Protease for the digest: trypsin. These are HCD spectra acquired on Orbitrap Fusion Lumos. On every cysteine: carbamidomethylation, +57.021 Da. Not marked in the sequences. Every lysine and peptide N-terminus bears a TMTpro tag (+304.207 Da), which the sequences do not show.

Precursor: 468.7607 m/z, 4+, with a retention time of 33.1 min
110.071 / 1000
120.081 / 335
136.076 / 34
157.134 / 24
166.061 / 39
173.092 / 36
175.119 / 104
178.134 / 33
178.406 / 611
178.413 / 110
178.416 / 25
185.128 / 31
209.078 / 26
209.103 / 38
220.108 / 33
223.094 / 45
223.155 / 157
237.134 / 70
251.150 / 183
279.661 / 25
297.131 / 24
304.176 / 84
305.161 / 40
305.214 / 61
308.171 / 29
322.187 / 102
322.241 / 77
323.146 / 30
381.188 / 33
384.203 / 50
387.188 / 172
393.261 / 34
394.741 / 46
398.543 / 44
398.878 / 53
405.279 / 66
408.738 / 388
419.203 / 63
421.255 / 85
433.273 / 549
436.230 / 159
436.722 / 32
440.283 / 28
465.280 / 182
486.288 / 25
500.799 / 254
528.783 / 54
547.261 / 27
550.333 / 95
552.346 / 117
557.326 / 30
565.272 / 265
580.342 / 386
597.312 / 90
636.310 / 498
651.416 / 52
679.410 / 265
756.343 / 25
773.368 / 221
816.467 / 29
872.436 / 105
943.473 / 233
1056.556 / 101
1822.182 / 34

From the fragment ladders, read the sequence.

For precursor m/z 468.7607 and charge 4+: neutral mass 1871.014 Da.

From a start of water plus a proton (19.018), the y ions read from the C-terminal end:
y1 175.119: +156.101 = R
y2 322.187: +147.068 = F
y3 436.230: +114.043 = N
y4 565.272: +129.042 = E
y5 636.310: +71.038 = A
y6 773.368: +137.058 = H
y7 872.436: +99.068 = V
y8 943.473: +71.037 = A
y9 1056.556: +113.083 = L/I
End of the y ladder to MH+: 815.46 = residues not identified by this step

b ions, from the N-terminus, starting at a proton (1.007):
b1 433.273: +432.266 = Q with the terminal +304.21
b2 580.342: +147.069 = F
b3 679.410: +99.068 = V
b4 816.467: +137.057 = H

It matches QFVHLAVHAENFR, which is 1871.013 Da by calculation. The mass differences alone cannot distinguish L from I.

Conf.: almost certain
Fragment matches: 110.071 -> Imm-H, 120.081 -> Imm-F, 157.134 -> int LA-28, 175.119 -> y1, 185.128 -> int LA, 209.103 -> int HA, 223.155 -> int HL-28, 237.134 -> int VH, 251.150 -> int HL, 304.176 -> y2-18, 305.161 -> y2-17, 305.214 -> tag ion, 308.171 -> int AVH, 322.187 -> y2, 384.203 -> int FVH, 387.188 -> y6(2+), 398.543 -> y10(3+), 398.878 -> y10(3+)+i, 405.279 -> a1, 408.738 -> b4(2+), 419.203 -> y3-17, 421.255 -> int VHLA, 433.273 -> b1, 436.230 -> y3, 436.722 -> y7(2+), 465.280 -> b5(2+), 500.799 -> b6(2+), 528.783 -> y9(2+), 547.261 -> y4-18, 550.333 -> b7(2+), 552.346 -> a2, 565.272 -> y4, 580.342 -> b2, 597.312 -> y10(2+), 636.310 -> y5, 651.416 -> a3, 679.410 -> b3, 756.343 -> y6-17, 773.368 -> y6, 816.467 -> b4, 872.436 -> y7, 943.473 -> y8, 1056.556 -> y9